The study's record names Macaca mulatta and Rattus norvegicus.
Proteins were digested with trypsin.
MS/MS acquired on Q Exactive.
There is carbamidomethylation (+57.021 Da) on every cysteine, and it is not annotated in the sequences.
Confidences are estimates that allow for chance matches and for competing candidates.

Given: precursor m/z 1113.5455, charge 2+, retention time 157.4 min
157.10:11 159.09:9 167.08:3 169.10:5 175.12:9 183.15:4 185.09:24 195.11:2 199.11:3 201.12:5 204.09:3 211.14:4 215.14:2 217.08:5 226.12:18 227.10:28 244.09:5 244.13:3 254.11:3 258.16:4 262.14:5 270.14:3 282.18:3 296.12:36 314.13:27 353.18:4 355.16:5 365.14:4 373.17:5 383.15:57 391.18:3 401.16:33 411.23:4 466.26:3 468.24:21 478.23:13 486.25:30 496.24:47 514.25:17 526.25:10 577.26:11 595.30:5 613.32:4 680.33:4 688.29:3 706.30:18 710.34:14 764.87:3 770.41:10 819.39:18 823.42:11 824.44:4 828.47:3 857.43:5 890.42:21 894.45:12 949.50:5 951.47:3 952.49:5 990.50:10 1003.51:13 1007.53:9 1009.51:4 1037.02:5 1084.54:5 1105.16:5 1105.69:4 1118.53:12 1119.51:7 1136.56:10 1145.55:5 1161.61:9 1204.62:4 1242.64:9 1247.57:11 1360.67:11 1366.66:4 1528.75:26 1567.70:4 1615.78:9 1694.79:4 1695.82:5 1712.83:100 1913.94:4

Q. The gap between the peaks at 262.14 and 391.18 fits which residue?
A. That is a gap of 129.04, so it matches glutamate (E) (residue mass 129.04).

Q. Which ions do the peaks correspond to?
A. y2 = 262.14, y3 = 391.18, y4 = 577.26, y5 = 706.30, y6 = 819.39, y7 = 890.42, y8 = 1003.51, y9 = 1118.53, y10 = 1247.57, y11 = 1360.67, y13 = 1528.75, y13²⁺ = 764.87, y14 = 1615.78, y15 = 1712.83, b2 = 185.09, b3 = 314.13, b4 = 401.16, b5 = 514.25, y2-H2O = 244.13, y3-H2O = 373.17, y5-H2O = 688.29, y15-NH3 = 1695.82, b2-H2O = 167.08, b3-H2O = 296.12, b4-H2O = 383.15, b5-H2O = 496.24, b7-H2O = 680.33, a2 = 157.10, a5 = 486.25, internal PA = 169.10, internal LP-CO = 183.15, internal PE-CO = 199.11, internal SL = 201.12, internal LP = 211.14, internal ES = 217.08, internal PE = 227.10, internal PAL = 282.18, internal PSPA = 353.18, internal PSPAL = 466.26, internal PALED = 526.25, internal PSPALE = 595.30, imm(W) = 159.09

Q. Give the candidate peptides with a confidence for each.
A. SPESLPSPALEDIAIEWEDK
Probability: 0.99

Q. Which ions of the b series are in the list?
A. b2, b3, b4 and b5.